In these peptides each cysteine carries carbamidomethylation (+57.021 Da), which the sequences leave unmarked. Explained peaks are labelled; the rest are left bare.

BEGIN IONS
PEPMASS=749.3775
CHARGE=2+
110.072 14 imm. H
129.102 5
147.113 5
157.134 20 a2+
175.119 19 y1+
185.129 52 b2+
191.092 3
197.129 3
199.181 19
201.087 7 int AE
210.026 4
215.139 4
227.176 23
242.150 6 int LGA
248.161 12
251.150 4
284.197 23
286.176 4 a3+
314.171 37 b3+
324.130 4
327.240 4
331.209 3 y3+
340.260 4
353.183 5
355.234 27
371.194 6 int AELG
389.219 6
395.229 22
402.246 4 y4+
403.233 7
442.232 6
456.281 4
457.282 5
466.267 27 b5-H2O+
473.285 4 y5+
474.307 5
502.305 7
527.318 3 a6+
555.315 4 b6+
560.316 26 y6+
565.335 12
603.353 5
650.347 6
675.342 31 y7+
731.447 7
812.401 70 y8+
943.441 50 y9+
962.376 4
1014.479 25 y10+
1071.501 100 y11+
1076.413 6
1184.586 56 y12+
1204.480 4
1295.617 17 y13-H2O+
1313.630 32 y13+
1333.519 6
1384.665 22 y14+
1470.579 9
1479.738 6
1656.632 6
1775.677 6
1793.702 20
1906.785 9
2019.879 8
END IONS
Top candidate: LAELGAMHDSAAGVR 0.99
Chemical formula: C62H104N20O21S
Calculated mass: 1496.7406 Da
Mass error: -0.1 ppm
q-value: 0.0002
Organism: Streptomyces rimosus
Stretches of unproven order: G13-V14

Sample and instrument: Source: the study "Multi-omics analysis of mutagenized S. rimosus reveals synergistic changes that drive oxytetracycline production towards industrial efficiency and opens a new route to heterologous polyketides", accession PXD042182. Material from Streptomyces rimosus subsp. rimosus was analysed. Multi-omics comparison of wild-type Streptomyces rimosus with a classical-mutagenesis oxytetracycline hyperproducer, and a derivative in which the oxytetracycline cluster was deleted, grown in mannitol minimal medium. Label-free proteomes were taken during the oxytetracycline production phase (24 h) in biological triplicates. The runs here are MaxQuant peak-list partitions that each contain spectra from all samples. Conditions of this sample: material: cells. Enzymatic digestion was performed using trypsin. The spectra were recorded on Q Exactive HF. Fragments with a clear isotope pattern were recalculated as singly charged ions.